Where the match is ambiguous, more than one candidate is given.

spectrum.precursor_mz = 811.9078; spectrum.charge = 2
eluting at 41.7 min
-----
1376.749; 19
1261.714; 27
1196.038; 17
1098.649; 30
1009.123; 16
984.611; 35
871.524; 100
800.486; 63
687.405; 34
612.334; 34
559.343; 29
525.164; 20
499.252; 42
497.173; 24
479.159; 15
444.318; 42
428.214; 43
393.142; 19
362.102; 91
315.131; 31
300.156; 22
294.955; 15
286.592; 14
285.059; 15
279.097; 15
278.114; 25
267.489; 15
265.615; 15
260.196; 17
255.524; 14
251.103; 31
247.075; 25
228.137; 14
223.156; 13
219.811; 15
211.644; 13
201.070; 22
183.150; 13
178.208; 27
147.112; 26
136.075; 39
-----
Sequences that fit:
* MDDYNIAIQDAILK, probability 0.99
Modified residues: none | Molecular formula: C71H115N17O24S | Intensity explained: 71% | Cleavages seen: 11 of 13 | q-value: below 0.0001 | Organism: Flavobacterium johnsoniae | Observed mass: 1621.801 Da
Fragment matches: 871.524: y8 | 362.102: b3 | 800.486: y7 | 428.214: int(AIQD) | 444.318: y4 | 136.075: imm. Y | 984.611: y9 | 687.405: y6 | 315.131: int(QDA) | 251.103: int(DY-28) | 1098.649: y10 | 559.343: y5 | 1261.714: y11 | 147.112: y1 | 278.114: int(YN) | 247.075: b2 | 497.173: a4 | 300.156: int(DAI) | 525.164: b4 | 393.142: int(DYN) | 1376.749: y12 | 260.196: y2 | 279.097: int(DY)

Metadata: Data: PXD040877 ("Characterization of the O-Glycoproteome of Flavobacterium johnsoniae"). Sample from Flavobacterium johnsoniae UW101. Recorded for this sample: strain: UW101; extract: SDS-PAGE gel bands, trypsin digest. enzyme=trypsin. Instrument = Orbitrap Fusion Lumos.